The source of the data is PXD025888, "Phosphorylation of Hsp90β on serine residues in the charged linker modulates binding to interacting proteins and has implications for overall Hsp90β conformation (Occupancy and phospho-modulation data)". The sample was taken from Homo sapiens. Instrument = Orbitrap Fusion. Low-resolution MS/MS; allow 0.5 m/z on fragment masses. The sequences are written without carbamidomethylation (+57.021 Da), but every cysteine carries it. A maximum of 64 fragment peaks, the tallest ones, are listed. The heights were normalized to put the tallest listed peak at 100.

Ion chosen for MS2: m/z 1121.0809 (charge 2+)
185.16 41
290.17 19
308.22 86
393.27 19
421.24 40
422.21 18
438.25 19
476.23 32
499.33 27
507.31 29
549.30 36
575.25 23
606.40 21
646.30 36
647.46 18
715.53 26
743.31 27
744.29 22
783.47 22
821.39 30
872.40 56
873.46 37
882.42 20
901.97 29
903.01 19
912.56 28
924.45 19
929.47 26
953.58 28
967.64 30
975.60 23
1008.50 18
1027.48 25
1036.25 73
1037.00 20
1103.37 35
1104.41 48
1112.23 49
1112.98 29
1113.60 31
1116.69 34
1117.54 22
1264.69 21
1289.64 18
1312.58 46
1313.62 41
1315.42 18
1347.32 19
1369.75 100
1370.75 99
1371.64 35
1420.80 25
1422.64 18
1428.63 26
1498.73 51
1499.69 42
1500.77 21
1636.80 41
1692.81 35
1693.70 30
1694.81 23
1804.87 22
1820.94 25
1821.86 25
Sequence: AVHLQGHEGPVYAVHAVYQR(+10)
Posterior probability: 0.99
Other candidates: none found
Modifications: a heavy SILAC label on R20 | Theoretical neutral mass: 2240.1478 Da | Explained intensity: 66% | Taxon: Homo sapiens | Measured neutral mass: 2240.147 Da
Fragment ions:
185.16  y1
476.23  y3
575.25  y4
646.30  y5
783.47  y6
882.42  y7
953.58  y8
1116.69  y9
1312.58  y11
1369.75  y12
1498.73  y13
1692.81  y15
1820.94  y16
967.64  y17++
1036.25  y18++
308.22  b3
421.24  b4
549.30  b5
606.40  b6
743.31  b7
872.40  b8
929.47  b9
901.97  y16-H2O++
290.17  b3-H2O
912.56  b9-NH3
1008.50  b10-H2O
393.27  a4
1112.23  precursor-H2O++
647.46  y5 iso1
873.46  b8 iso1
1117.54  y9 iso1
1313.62  y11 iso1
1370.75  y12 iso1
1499.69  y13 iso1
1693.70  y15 iso1
1821.86  y16 iso1